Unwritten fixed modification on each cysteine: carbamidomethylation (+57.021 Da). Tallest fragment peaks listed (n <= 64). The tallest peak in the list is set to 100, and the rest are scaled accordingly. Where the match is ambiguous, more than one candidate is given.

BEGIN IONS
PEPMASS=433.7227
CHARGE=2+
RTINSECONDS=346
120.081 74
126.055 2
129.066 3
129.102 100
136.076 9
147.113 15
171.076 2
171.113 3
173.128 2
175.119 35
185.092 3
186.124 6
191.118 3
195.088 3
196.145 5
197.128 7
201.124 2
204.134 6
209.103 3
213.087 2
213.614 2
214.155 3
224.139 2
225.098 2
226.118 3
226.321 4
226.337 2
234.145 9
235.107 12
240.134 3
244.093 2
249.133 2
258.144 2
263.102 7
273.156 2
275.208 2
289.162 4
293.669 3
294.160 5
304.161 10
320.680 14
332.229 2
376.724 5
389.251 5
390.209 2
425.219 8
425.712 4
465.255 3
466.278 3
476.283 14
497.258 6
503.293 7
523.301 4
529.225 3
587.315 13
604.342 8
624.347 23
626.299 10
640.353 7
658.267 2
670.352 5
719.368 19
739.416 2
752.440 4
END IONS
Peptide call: FDQSGKGK
Certainty: 0.99
Alternatives: -
PTMs: none; Elemental formula: C37H59N11O13; Monoisotopic mass: 865.4294 Da; Precursor mass error: +1.7 ppm; Intensity explained: 54%; Backbone bonds with an ion: 7 of 7; Protein's organism: Rattus norvegicus; Order not shown by the fragments: none
What each peak is: 147.113 y1; 204.134 y2; 332.229 y3; 389.251 y4; 476.283 y5; 604.342 y6; 719.368 y7; 263.102 b2; 129.102 y1-H2O; 186.124 y2-H2O; 587.315 y6-NH3; 293.669 y6-H2O++; 294.160 y6-NH3++; 235.107 a2; 273.156 int(SGK); 120.081 immonium F

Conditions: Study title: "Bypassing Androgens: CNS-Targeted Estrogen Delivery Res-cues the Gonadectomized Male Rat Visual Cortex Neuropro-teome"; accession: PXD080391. The sample comes from Rattus norvegicus. The sample: strain: Brown Norway; material: visual cortex. enzyme=trypsin. Data acquired on Orbitrap Exploris 480.